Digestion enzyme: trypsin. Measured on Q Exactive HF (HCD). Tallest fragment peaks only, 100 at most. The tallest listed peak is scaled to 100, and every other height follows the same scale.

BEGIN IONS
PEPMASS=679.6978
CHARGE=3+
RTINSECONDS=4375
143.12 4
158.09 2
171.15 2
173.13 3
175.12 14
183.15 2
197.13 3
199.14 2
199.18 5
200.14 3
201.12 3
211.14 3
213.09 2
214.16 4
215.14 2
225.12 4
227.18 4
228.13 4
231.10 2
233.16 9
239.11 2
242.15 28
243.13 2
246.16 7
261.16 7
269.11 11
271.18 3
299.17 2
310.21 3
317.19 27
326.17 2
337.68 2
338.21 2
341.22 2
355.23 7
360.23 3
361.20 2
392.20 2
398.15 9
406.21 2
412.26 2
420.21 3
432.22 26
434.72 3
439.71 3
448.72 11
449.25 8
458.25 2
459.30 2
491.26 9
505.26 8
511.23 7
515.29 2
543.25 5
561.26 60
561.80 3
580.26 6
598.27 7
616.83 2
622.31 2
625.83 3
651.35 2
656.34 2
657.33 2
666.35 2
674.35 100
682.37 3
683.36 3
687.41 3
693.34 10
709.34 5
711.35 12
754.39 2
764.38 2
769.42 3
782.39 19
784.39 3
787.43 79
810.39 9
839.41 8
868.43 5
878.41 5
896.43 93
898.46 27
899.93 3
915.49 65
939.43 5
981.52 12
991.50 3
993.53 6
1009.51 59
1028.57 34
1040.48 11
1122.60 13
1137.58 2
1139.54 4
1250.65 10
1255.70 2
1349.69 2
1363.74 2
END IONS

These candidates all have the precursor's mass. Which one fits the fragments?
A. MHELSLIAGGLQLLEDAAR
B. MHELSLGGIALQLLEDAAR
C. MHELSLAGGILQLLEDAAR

MHELSLAGGILQLLEDAAR, labeled C. Matches among the b and y ions: 24 for A, 24 for B and 30 for C.

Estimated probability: 99%
Ions assigned:
158.09	y1-NH3
173.13	internal LS-CO
175.12	y1
199.18	internal IL-CO
201.12	internal LS
214.16	internal LQ-CO
215.14	internal EL-CO
225.12	internal EL-H2O
227.18	internal IL
228.13	internal GGI
242.15	internal LQ
243.13	internal EL
246.16	y2
269.11	b2
299.17	internal LAGG
317.19	y3
337.68	y6++
341.22	internal GGIL
355.23	internal ILQ
398.15	b3
412.26	internal GILQ
420.21	b8++
432.22	y4
439.71	b9-H2O++
448.72	b9++
449.25	y8-H2O++
458.25	y8++
505.26	b10++
511.23	b4
543.25	y5-H2O
561.26	y5
561.80	b11++
580.26	b5-H2O
598.27	b5
616.83	b12-H2O++
625.83	b12++
656.34	y6-H2O
657.33	y6-NH3
674.35	y6
682.37	b13++
683.36	a6
693.34	b6-H2O
711.35	b6
754.39	a7
764.38	b7-H2O
769.42	y7-H2O
782.39	b7
787.43	y7
839.41	b8
868.43	a9
878.41	b9-H2O
896.43	b9
898.46	y8-NH3
915.49	y8
981.52	a10
991.50	b10-H2O
1009.51	b10
1028.57	y9
1122.60	b11
1250.65	b12
1255.70	y12
1363.74	b13